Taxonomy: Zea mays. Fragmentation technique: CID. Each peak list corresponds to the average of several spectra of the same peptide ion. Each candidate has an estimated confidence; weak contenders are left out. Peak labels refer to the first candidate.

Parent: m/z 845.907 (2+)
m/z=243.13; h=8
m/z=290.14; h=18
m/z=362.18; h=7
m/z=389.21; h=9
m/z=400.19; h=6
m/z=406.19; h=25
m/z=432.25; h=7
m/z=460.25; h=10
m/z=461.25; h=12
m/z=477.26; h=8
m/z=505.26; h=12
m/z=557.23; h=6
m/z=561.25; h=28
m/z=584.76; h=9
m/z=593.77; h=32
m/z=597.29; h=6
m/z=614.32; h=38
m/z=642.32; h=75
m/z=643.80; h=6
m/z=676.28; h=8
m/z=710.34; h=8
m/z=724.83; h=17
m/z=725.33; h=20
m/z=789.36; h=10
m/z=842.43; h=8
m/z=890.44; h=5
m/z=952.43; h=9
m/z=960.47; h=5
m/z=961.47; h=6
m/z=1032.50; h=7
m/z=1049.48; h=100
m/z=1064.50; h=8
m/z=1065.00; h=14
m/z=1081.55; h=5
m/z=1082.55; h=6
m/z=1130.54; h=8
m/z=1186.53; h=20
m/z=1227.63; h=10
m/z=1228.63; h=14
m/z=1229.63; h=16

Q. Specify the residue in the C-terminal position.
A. It is arginine (R).

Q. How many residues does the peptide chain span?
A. 14 amino acid residues.

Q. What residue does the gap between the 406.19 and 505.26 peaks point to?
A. The spacing of 99.07 matches valine (V), whose residue mass is 99.07.

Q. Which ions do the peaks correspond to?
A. y2 +DR (290.14), y5 +GVD (561.25), y6 +D (676.28), y7 +L (789.36), y8 +Y (952.43), y9 +P (1049.48), y10 +H (1186.53), y10²⁺ (593.77), y12²⁺ +YV (724.83), b2 +LE (243.13), b3 +Y (406.19), b4 +V (505.26), b5 +H (642.32), b9 (1130.54), y10-H2O²⁺ (584.76), a4 (477.26), a5 (614.32), int. YVH (400.19), y12²⁺ 13C (725.33)

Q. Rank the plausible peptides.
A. LEYVHPYLDGVDDR
Confidence: 99%

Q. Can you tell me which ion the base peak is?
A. m/z 1049.48 corresponds to y9, i.e. the last 9 residues (PYLDGVDDR), charge 1+.